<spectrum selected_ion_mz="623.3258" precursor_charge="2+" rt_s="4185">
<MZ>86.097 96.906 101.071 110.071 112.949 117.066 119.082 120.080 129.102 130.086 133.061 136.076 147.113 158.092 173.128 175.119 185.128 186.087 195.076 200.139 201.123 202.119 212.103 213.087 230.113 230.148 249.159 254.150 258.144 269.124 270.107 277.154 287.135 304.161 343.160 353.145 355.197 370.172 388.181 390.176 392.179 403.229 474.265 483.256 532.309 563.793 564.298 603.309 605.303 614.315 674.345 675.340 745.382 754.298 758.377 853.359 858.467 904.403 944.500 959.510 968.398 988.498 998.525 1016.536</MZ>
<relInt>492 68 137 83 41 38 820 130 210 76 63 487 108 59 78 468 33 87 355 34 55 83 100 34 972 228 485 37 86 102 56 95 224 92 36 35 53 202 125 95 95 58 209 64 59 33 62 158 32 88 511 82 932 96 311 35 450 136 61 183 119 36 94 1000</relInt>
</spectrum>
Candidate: TQGTIAAEAVER 99%
Molecular formula: C51H88N16O20; Calculated monoisotopic mass: 1244.6361 Da; Intensity explained: 59%; Backbone bonds with an ion: 10 of 11; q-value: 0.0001
Interpreted peaks: 175.119 is y1 | 304.161 is y2 | 403.229 is y3 | 474.265 is y4 | 603.309 is y5 | 674.345 is y6 | 745.382 is y7 | 858.467 is y8 | 959.510 is y9 | 1016.536 is y10 | 230.113 is b2 | 287.135 is b3 | 388.181 is b4 | 158.092 is y1-NH3 | 998.525 is y10-H2O | 563.793 is y11-H2O 2+ | 212.103 is b2-H2O | 213.087 is b2-NH3 | 269.124 is b3-H2O | 270.107 is b3-NH3 | 370.172 is b4-H2O | 483.256 is b5-H2O | 202.119 is a2 | 614.315 is precursor-H2O 2+ | 185.128 is int. IA | 186.087 is int. QG | 343.160 is int. AAEA | 86.097 is Imm-L/I | 101.071 is Imm-Q

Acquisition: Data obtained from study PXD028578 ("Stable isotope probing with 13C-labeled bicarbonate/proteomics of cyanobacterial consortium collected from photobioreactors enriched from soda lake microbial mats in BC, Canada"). The digesting enzyme was trypsin. Mass spectrometer Q Exactive, fragmentation HCD.